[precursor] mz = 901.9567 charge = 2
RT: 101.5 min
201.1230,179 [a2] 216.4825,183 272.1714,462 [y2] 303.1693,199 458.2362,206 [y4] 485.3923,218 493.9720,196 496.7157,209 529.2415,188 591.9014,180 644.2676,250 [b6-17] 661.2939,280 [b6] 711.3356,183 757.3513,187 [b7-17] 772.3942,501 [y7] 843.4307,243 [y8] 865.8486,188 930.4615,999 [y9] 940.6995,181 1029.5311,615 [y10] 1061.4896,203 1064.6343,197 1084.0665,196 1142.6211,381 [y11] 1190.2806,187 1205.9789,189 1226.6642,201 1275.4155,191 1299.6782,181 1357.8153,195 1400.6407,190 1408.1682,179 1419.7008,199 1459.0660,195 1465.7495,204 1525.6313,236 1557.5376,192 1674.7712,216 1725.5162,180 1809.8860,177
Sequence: DLGNNFLVSASNLGEPR [high]
Mods: none | Molecular formula: C77H123N23O27 | Error: +1.6 ppm | Explained intensity: 43% | Cleavages seen: 7 of 16 | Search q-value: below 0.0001 | Protein match: NEDD8-activating enzyme E1 regulatory subunit (CHLRE_01g002350v5, A0A2K3E4R9) | Taxon: Chlamydomonas reinhardtii | Residues whose order the peaks leave open: D1-F6, S11-L13, G14-E15, P16-R17

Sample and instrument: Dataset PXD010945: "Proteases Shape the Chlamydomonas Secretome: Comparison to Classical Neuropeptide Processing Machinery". Sample species: Chlamydomonas reinhardtii. Recorded for this sample: material: soluble secretome of mating gametes; extract: SDS-PAGE gel slice, tryptic digest. Protease for the digest: trypsin. Acquisition was done on Orbitrap Fusion.